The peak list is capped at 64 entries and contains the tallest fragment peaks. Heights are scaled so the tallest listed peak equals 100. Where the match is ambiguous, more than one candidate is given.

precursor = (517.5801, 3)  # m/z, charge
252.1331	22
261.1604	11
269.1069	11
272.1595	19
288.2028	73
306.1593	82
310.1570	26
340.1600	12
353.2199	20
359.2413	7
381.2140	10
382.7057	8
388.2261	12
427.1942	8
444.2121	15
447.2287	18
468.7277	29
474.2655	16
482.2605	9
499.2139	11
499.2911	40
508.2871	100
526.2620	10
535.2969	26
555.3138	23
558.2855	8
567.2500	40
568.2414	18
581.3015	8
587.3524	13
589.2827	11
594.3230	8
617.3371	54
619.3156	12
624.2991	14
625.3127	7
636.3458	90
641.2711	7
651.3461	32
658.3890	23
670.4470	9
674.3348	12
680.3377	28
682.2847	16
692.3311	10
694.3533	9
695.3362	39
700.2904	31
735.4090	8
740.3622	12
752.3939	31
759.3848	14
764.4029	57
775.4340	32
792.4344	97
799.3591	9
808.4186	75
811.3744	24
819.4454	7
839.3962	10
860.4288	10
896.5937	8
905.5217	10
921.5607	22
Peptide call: DVSPQNVMIGYDGR (confidence 90%)
Modifications: none | Formula: C65H103N19O23S | Mass error: -0.7 ppm | Explained intensity: 7% | Residues whose order the peaks leave open: D1-S3, P4-V7, G10-R14
Explained peaks: y5 (567.2500), y6 (680.3377), y7 (811.3744), b7 (740.3622), y11(2+) (625.3127)
Further peaks fit a co-eluting peptide: QLGVTFNVR, charge 2, m/z 517.29; its peaks: b5 (499.2911), y4 (535.2969), y5 (636.3458), y7 (792.4344), y8 (905.5217)

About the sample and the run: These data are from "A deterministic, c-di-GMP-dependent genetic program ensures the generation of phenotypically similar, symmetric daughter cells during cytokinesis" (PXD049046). The specimen is from Myxococcus xanthus. Experimental condition: material: cells; treatment: biotin 100 µM and cephalexin 35 µg/ml; time: 4 h; medium: 1% CTT liquid medium; extract: streptavidin enrichment of biotinylated proteins, on-bead tryptic digest. Digestion was done with trypsin. MS instrument: Orbitrap Exploris 480 | fragmentation: HCD.